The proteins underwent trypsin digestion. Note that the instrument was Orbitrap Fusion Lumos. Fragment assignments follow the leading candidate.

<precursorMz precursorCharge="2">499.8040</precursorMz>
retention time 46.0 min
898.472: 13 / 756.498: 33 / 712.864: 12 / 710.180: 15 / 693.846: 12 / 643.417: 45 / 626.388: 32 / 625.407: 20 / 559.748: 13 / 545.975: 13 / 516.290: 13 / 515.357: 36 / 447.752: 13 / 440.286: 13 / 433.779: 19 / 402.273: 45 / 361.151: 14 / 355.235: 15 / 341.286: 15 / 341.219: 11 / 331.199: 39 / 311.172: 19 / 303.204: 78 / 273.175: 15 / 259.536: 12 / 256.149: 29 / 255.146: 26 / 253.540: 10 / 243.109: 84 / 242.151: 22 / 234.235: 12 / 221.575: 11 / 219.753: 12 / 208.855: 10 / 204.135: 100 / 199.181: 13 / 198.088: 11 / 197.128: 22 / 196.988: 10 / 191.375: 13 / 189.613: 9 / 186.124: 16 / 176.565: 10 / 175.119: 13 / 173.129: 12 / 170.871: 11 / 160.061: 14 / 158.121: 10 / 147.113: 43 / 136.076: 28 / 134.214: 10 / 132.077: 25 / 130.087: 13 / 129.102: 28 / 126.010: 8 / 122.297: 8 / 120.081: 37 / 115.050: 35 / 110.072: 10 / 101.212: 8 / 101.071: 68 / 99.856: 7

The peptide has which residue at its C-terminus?
K = lysine.

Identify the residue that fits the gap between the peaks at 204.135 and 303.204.
Spacing 99.069 -> valine (V), residue mass 99.068.

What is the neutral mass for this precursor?
That works out to 997.593 Da: (m/z − 1.00728) × 2.

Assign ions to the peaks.
101.071 [Imm-Q], 115.050 [b2], 129.102 [y1-18], 130.087 [y1-17], 147.113 [y1], 186.124 [y2-18], 204.135 [y2], 243.109 [b3], 303.204 [y3], 341.219 [int(QIV)], 355.235 [int(IQI)], 402.273 [y4], 440.286 [int(QIVV)], 515.357 [y5], 626.388 [y6-17], 643.417 [y6], 756.498 [y7]

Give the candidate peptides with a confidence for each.
  GGQIQIVVGK: confident, 99%

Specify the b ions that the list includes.
b2 and b3.